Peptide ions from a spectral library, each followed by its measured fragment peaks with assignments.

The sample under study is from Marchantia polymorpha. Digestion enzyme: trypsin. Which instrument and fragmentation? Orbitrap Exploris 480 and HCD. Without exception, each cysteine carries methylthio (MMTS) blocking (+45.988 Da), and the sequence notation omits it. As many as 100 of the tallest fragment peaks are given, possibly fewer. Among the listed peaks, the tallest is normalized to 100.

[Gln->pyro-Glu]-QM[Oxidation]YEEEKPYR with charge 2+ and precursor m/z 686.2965
  Mz 120.081 Int 11
  Mz 129.102 Int 23
  Mz 130.086 Int 4
  Mz 131.070 Int 4
  Mz 136.075 Int 73 (imm. Y)
  Mz 147.112 Int 5
  Mz 149.081 Int 3
  Mz 158.092 Int 2 (y1-NH3)
  Mz 167.081 Int 16
  Mz 171.113 Int 3
  Mz 173.092 Int 3
  Mz 175.119 Int 28 (y1)
  Mz 185.092 Int 4
  Mz 195.076 Int 29 (b2-CH4SO)
  Mz 201.087 Int 7
  Mz 213.087 Int 4
  Mz 219.149 Int 7
  Mz 231.080 Int 2 (a2)
  Mz 231.097 Int 4 (internal EE-CO)
  Mz 233.127 Int 2 (internal PY-CO)
  Mz 240.134 Int 9 (internal EK-H2O)
  Mz 241.082 Int 5 (internal EE-H2O)
  Mz 242.150 Int 3
  Mz 244.165 Int 5
  Mz 247.144 Int 5
  Mz 258.145 Int 2 (internal EK)
  Mz 259.074 Int 47 (b2)
  Mz 259.092 Int 15 (internal EE)
  Mz 261.123 Int 3 (internal PY)
  Mz 265.118 Int 7 (internal YE-CO)
  Mz 282.168 Int 2
  Mz 293.113 Int 28 (internal YE)
  Mz 300.155 Int 3
  Mz 321.156 Int 2 (y2-NH3)
  Mz 330.144 Int 9
  Mz 337.684 Int 2 (y5-H2O++)
  Mz 338.181 Int 8 (y2)
  Mz 358.138 Int 8 (b3-CH4SO)
  Mz 369.176 Int 2
  Mz 371.191 Int 2
  Mz 388.136 Int 3 (internal EEE)
  Mz 394.142 Int 10 (a3)
  Mz 402.205 Int 9 (y6-H2O++)
  Mz 404.145 Int 4
  Mz 411.211 Int 5 (y6++)
  Mz 417.223 Int 3 (y3-H2O)
  Mz 418.207 Int 9 (y3-NH3)
  Mz 422.133 Int 19 (b3)
  Mz 427.691 Int 2
  Mz 435.203 Int 2
  Mz 435.234 Int 100 (y3)
  Mz 438.216 Int 5
  Mz 457.721 Int 4
  Mz 459.186 Int 2
  Mz 466.727 Int 10 (y7-H2O++)
  Mz 475.732 Int 10 (y7++)
  Mz 487.182 Int 9 (b4-CH4SO)
  Mz 523.185 Int 2 (a4)
  Mz 539.253 Int 4
  Mz 546.304 Int 2 (y4-NH3)
  Mz 548.257 Int 2 (y8-H2O++)
  Mz 551.179 Int 10 (b4)
  Mz 557.263 Int 17 (y8++)
  Mz 559.306 Int 4
  Mz 563.329 Int 47 (y4)
  Mz 585.774 Int 4
  Mz 598.776 Int 3
  Mz 616.224 Int 5 (b5-CH4SO)
  Mz 640.786 Int 3
  Mz 645.291 Int 11
  Mz 654.297 Int 91 (prec-CH4SO++)
  Mz 674.361 Int 5 (y5-H2O)
  Mz 675.347 Int 2 (y5-NH3)
  Mz 677.291 Int 2 (prec-H2O++)
  Mz 680.221 Int 2 (b5)
  Mz 692.371 Int 46 (y5)
  Mz 712.396 Int 4
  Mz 727.398 Int 2
  Mz 728.403 Int 2
  Mz 747.371 Int 3
  Mz 803.404 Int 10 (y6-H2O)
  Mz 804.396 Int 4
  Mz 814.429 Int 3
  Mz 821.414 Int 52 (y6)
  Mz 832.438 Int 2
  Mz 854.372 Int 3
  Mz 899.411 Int 3
  Mz 914.434 Int 2
  Mz 929.455 Int 3
  Mz 932.444 Int 11 (y7-H2O)
  Mz 950.457 Int 34 (y7)
  Mz 1000.497 Int 3
  Mz 1042.568 Int 2
  Mz 1072.532 Int 2
  Mz 1077.493 Int 3
  Mz 1095.508 Int 2 (y8-H2O)
  Mz 1096.515 Int 2 (y8-H2O 13C)
  Mz 1107.477 Int 13
  Mz 1108.467 Int 13
  Mz 1113.520 Int 23 (y8)
Conf.: very strong

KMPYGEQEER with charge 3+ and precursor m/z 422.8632
  Mz 120.081 Int 2
  Mz 127.087 Int 2
  Mz 129.066 Int 3
  Mz 129.102 Int 26
  Mz 130.050 Int 7
  Mz 130.086 Int 3
  Mz 136.075 Int 19 (imm. Y)
  Mz 141.066 Int 2
  Mz 141.102 Int 8
  Mz 143.118 Int 3
  Mz 145.053 Int 2
  Mz 145.061 Int 28
  Mz 145.097 Int 5
  Mz 147.113 Int 6
  Mz 155.081 Int 2
  Mz 157.097 Int 2
  Mz 158.092 Int 4 (y1-NH3)
  Mz 159.076 Int 4
  Mz 167.118 Int 2
  Mz 169.097 Int 4
  Mz 170.045 Int 2
  Mz 173.092 Int 8
  Mz 173.129 Int 3
  Mz 175.119 Int 21 (y1)
  Mz 181.133 Int 3
  Mz 185.092 Int 2
  Mz 187.071 Int 11
  Mz 197.128 Int 6
  Mz 199.108 Int 2
  Mz 201.087 Int 3
  Mz 212.102 Int 2
  Mz 213.087 Int 2
  Mz 215.138 Int 5
  Mz 218.149 Int 9
  Mz 225.106 Int 2
  Mz 227.103 Int 3
  Mz 229.621 Int 12
  Mz 232.140 Int 17
  Mz 233.128 Int 9
  Mz 240.097 Int 2
  Mz 241.082 Int 3
  Mz 242.133 Int 2 (b2-H2O)
  Mz 243.134 Int 3
  Mz 246.108 Int 5
  Mz 246.635 Int 5
  Mz 254.149 Int 2
  Mz 256.092 Int 2
  Mz 256.129 Int 2
  Mz 258.108 Int 2
  Mz 260.142 Int 2 (b2)
  Mz 261.123 Int 5
  Mz 272.129 Int 3 (y4-H2O++)
  Mz 274.103 Int 54
  Mz 288.202 Int 5
  Mz 300.155 Int 2
  Mz 304.161 Int 12 (y2)
  Mz 315.202 Int 8
  Mz 318.145 Int 5 (internal PYG)
  Mz 333.177 Int 2
  Mz 340.168 Int 2 (b3-NH3)
  Mz 341.180 Int 2
  Mz 357.195 Int 4 (b3)
  Mz 359.192 Int 4
  Mz 361.183 Int 4
  Mz 386.713 Int 8
  Mz 398.203 Int 2
  Mz 401.218 Int 3
  Mz 414.269 Int 2
  Mz 415.192 Int 3 (y3-H2O)
  Mz 433.203 Int 13 (y3)
  Mz 440.223 Int 4
  Mz 441.207 Int 4
  Mz 447.186 Int 4 (y7-NH3++)
  Mz 449.185 Int 2 (internal MPYG)
  Mz 458.235 Int 100
  Mz 517.295 Int 2
  Mz 526.225 Int 3
  Mz 543.251 Int 2 (y4-H2O)
  Mz 544.236 Int 12 (y4-NH3)
  Mz 555.277 Int 2
  Mz 560.254 Int 3 (b5-NH3)
  Mz 561.262 Int 15 (y4)
  Mz 571.319 Int 18
  Mz 577.277 Int 3 (b5)
  Mz 588.337 Int 4
  Mz 644.334 Int 8
  Mz 654.347 Int 2
  Mz 655.267 Int 4
  Mz 674.359 Int 2
  Mz 675.365 Int 11
  Mz 690.305 Int 2 (y5)
  Mz 700.361 Int 6
  Mz 705.264 Int 5
  Mz 712.287 Int 3
  Mz 729.314 Int 2 (y6-H2O)
  Mz 730.301 Int 2 (y6-NH3)
  Mz 747.326 Int 6 (y6)
  Mz 757.383 Int 2
  Mz 772.422 Int 2
  Mz 910.386 Int 2 (y7)
Conf.: very strong

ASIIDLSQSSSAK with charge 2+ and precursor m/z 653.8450
  Mz 120.081 Int 37
  Mz 129.054 Int 8
  Mz 129.102 Int 27 (y1-H2O)
  Mz 130.065 Int 39
  Mz 130.086 Int 6 (y1-NH3)
  Mz 131.070 Int 23
  Mz 131.081 Int 8 (a2)
  Mz 136.076 Int 8
  Mz 143.118 Int 5
  Mz 145.097 Int 8
  Mz 147.113 Int 13 (y1)
  Mz 149.081 Int 16
  Mz 155.081 Int 5
  Mz 158.092 Int 5
  Mz 159.076 Int 13 (b2)
  Mz 159.091 Int 10
  Mz 167.091 Int 6
  Mz 171.113 Int 4
  Mz 171.149 Int 29
  Mz 173.092 Int 7
  Mz 173.128 Int 12
  Mz 175.119 Int 16
  Mz 183.113 Int 4
  Mz 187.097 Int 4
  Mz 187.144 Int 5
  Mz 195.087 Int 5
  Mz 199.144 Int 12
  Mz 199.180 Int 15 (internal II-CO)
  Mz 200.139 Int 4 (y2-H2O)
  Mz 201.123 Int 15 (y2-NH3)
  Mz 205.107 Int 7
  Mz 207.112 Int 4
  Mz 211.086 Int 5
  Mz 216.098 Int 7 (internal SQ)
  Mz 218.149 Int 5 (y2)
  Mz 219.149 Int 17
  Mz 223.118 Int 7
  Mz 223.155 Int 8
  Mz 226.118 Int 5
  Mz 227.102 Int 4
  Mz 227.175 Int 5 (internal II)
  Mz 228.134 Int 4
  Mz 229.118 Int 9 (internal ID)
  Mz 230.114 Int 6
  Mz 234.098 Int 7
  Mz 244.165 Int 5 (a3)
  Mz 247.144 Int 9
  Mz 251.149 Int 10
  Mz 254.149 Int 69 (b3-H2O)
  Mz 258.144 Int 3
  Mz 272.160 Int 19 (b3)
  Mz 286.155 Int 14
  Mz 297.155 Int 4
  Mz 305.182 Int 9 (y3)
  Mz 313.129 Int 5
  Mz 342.202 Int 11 (internal IID)
  Mz 357.250 Int 4 (a4)
  Mz 369.179 Int 7
  Mz 373.186 Int 5
  Mz 385.245 Int 4 (b4)
  Mz 386.214 Int 8
  Mz 390.188 Int 4
  Mz 392.213 Int 14 (y4)
  Mz 404.226 Int 4
  Mz 411.224 Int 6
  Mz 429.234 Int 4 (internal SIID)
  Mz 437.213 Int 5
  Mz 479.245 Int 20 (y5)
  Mz 482.261 Int 6 (b5-H2O)
  Mz 501.739 Int 4
  Mz 532.282 Int 6
  Mz 589.302 Int 11
  Mz 590.275 Int 4 (y6-NH3)
  Mz 594.285 Int 4
  Mz 597.799 Int 4
  Mz 607.302 Int 13 (y6)
  Mz 646.327 Int 36
  Mz 657.366 Int 15
  Mz 692.360 Int 14
  Mz 694.335 Int 59 (y7)
  Mz 703.347 Int 4
  Mz 747.374 Int 36
  Mz 768.350 Int 3
  Mz 786.409 Int 16
  Mz 790.394 Int 4 (y8-NH3)
  Mz 807.420 Int 39 (y8)
  Mz 829.391 Int 4
  Mz 904.436 Int 7 (y9-H2O)
  Mz 922.446 Int 100 (y9)
  Mz 930.437 Int 4
  Mz 933.458 Int 19
  Mz 965.454 Int 8
  Mz 1017.521 Int 6 (y10-H2O)
  Mz 1020.500 Int 12
  Mz 1035.531 Int 59 (y10)
  Mz 1059.499 Int 13
  Mz 1066.494 Int 14
  Mz 1107.544 Int 30
  Mz 1148.615 Int 6 (y11)
  Mz 1176.576 Int 11
Conf.: very strong

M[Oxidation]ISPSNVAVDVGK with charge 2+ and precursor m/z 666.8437
  Mz 129.102 Int 11 (y1-H2O)
  Mz 130.086 Int 2 (y1-NH3)
  Mz 131.070 Int 2
  Mz 136.076 Int 1
  Mz 147.113 Int 5 (y1)
  Mz 149.081 Int 1
  Mz 166.053 Int 1
  Mz 169.133 Int 4
  Mz 185.092 Int 1
  Mz 197.128 Int 4 (b2-CH4SO)
  Mz 204.134 Int 2 (y2)
  Mz 212.139 Int 3
  Mz 213.087 Int 3
  Mz 215.139 Int 5
  Mz 225.123 Int 3
  Mz 230.150 Int 14
  Mz 231.097 Int 1
  Mz 233.131 Int 12 (a2)
  Mz 243.134 Int 6
  Mz 259.074 Int 1
  Mz 261.126 Int 7 (b2)
  Mz 276.137 Int 3
  Mz 277.085 Int 6
  Mz 284.160 Int 3 (b3-CH4SO)
  Mz 294.148 Int 22
  Mz 296.142 Int 4
  Mz 303.202 Int 2 (y3)
  Mz 326.171 Int 1
  Mz 341.181 Int 6
  Mz 342.184 Int 7
  Mz 348.158 Int 4 (b3)
  Mz 354.165 Int 5
  Mz 355.168 Int 5
  Mz 359.192 Int 4
  Mz 360.195 Int 4
  Mz 372.175 Int 6
  Mz 373.179 Int 7
  Mz 398.203 Int 1 (internal PSNV)
  Mz 405.179 Int 6
  Mz 406.182 Int 9
  Mz 407.177 Int 2
  Mz 418.229 Int 2 (y4)
  Mz 423.190 Int 5
  Mz 424.193 Int 7
  Mz 425.188 Int 2
  Mz 456.214 Int 1
  Mz 469.239 Int 1 (internal PSNVA)
  Mz 472.276 Int 1
  Mz 473.279 Int 3
  Mz 493.268 Int 1 (y10++)
  Mz 501.199 Int 1
  Mz 502.204 Int 4
  Mz 516.286 Int 1
  Mz 517.297 Int 2 (y5)
  Mz 520.215 Int 3
  Mz 536.275 Int 1
  Mz 537.276 Int 5
  Mz 538.273 Int 1
  Mz 557.288 Int 1
  Mz 566.299 Int 4
  Mz 568.306 Int 1 (internal PSNVAV)
  Mz 574.295 Int 1
  Mz 575.298 Int 3
  Mz 583.307 Int 7
  Mz 584.310 Int 41
  Mz 588.335 Int 3 (y6)
  Mz 598.319 Int 1
  Mz 601.318 Int 18
  Mz 602.321 Int 100
  Mz 630.300 Int 1
  Mz 648.309 Int 36
  Mz 683.333 Int 2
  Mz 888.473 Int 1 (y9)
  Mz 985.529 Int 8 (y10)
  Mz 1072.562 Int 5 (y11)
Conf.: very strong

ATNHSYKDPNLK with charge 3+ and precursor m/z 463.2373
  Mz 127.087 Int 5
  Mz 129.065 Int 5
  Mz 129.102 Int 100 (y1-H2O)
  Mz 130.086 Int 24 (y1-NH3)
  Mz 136.076 Int 8 (imm. Y)
  Mz 139.086 Int 5
  Mz 143.081 Int 7
  Mz 145.097 Int 23 (a2)
  Mz 147.113 Int 45 (y1)
  Mz 155.081 Int 5 (b2-H2O)
  Mz 166.061 Int 30
  Mz 171.076 Int 7
  Mz 172.072 Int 11
  Mz 173.092 Int 11 (b2)
  Mz 175.119 Int 9
  Mz 178.134 Int 6
  Mz 187.144 Int 8
  Mz 189.087 Int 7
  Mz 200.139 Int 6
  Mz 212.103 Int 27
  Mz 213.087 Int 5
  Mz 215.139 Int 11
  Mz 223.155 Int 30
  Mz 225.098 Int 8
  Mz 234.123 Int 21
  Mz 235.082 Int 7
  Mz 236.151 Int 5 (y4++)
  Mz 243.133 Int 6
  Mz 251.150 Int 74
  Mz 252.109 Int 11
  Mz 258.145 Int 11
  Mz 260.196 Int 11 (y2)
  Mz 272.077 Int 5
  Mz 276.155 Int 12
  Mz 325.187 Int 12 (internal PNL)
  Mz 342.693 Int 10
  Mz 353.157 Int 4 (internal TNH)
  Mz 357.214 Int 6 (y3-NH3)
  Mz 364.234 Int 11
  Mz 374.240 Int 7 (y3)
  Mz 385.676 Int 12
  Mz 391.182 Int 11
  Mz 405.181 Int 8
  Mz 410.683 Int 11
  Mz 414.186 Int 16
  Mz 418.741 Int 10
  Mz 425.194 Int 6
  Mz 427.757 Int 4
  Mz 433.191 Int 6
  Mz 433.705 Int 5
  Mz 433.883 Int 4
  Mz 437.213 Int 5
  Mz 439.557 Int 5 (y11+++)
  Mz 448.712 Int 10
  Mz 454.264 Int 10 (y4-NH3)
  Mz 454.717 Int 10
  Mz 461.192 Int 4
  Mz 471.292 Int 79 (y4)
  Mz 481.700 Int 5
  Mz 492.165 Int 4
  Mz 494.224 Int 7 (internal SYKD)
  Mz 499.707 Int 6
  Mz 503.206 Int 5
  Mz 511.224 Int 8 (b5)
  Mz 518.261 Int 5
  Mz 542.284 Int 5 (y9-H2O++)
  Mz 550.296 Int 7
  Mz 551.291 Int 8 (y9++)
  Mz 551.790 Int 9 (y9++ 13C)
  Mz 565.254 Int 6
  Mz 572.222 Int 6
  Mz 585.240 Int 6
  Mz 586.321 Int 9 (y5)
  Mz 587.325 Int 12
  Mz 603.247 Int 5
  Mz 608.311 Int 7 (y10++)
  Mz 631.282 Int 4
  Mz 633.285 Int 5
  Mz 654.369 Int 5
  Mz 656.275 Int 4 (b6-H2O)
  Mz 658.831 Int 5 (y11++)
  Mz 679.280 Int 10
  Mz 684.377 Int 11
  Mz 710.293 Int 6
  Mz 714.414 Int 8 (y6)
  Mz 745.327 Int 5
  Mz 748.362 Int 8
  Mz 766.310 Int 11
  Mz 783.468 Int 5
  Mz 798.342 Int 4
  Mz 827.363 Int 18
  Mz 834.343 Int 9
  Mz 844.432 Int 6
  Mz 846.373 Int 5
  Mz 851.352 Int 5
  Mz 887.437 Int 8
  Mz 894.369 Int 7
  Mz 904.461 Int 11
  Mz 964.509 Int 13 (y8)
  Mz 1023.414 Int 6
Conf.: very strong